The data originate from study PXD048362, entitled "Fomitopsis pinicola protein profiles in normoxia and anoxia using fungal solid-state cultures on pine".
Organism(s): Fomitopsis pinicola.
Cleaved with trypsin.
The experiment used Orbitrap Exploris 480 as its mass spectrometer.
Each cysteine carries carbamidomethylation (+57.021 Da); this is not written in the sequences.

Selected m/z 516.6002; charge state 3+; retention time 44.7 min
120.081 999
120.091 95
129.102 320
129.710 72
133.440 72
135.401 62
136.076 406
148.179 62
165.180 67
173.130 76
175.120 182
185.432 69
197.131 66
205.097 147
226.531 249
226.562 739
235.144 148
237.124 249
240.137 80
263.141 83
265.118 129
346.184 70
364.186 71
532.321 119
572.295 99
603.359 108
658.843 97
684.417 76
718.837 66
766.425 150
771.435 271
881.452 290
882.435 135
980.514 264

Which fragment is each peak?
y1 +R: 175.120
y4 +TQK: 532.321
y5 +A: 603.359
y6 +Y: 766.425
y7 +D: 881.452
y8 +V: 980.514
y9++ +Y: 572.295
b2 +FG: 205.097
internal YV-CO: 235.144
internal TY-CO: 237.124
internal YV: 263.141
internal TY: 265.118
internal VTY: 364.186
immonium F: 120.081
immonium Y: 136.076

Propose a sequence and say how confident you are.
FGVTYVDYATQKR
Confidence in the match: 99%

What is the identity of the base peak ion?
The ion immonium F gives the peak at m/z 120.081; it corresponds to the immonium ion of phenylalanine.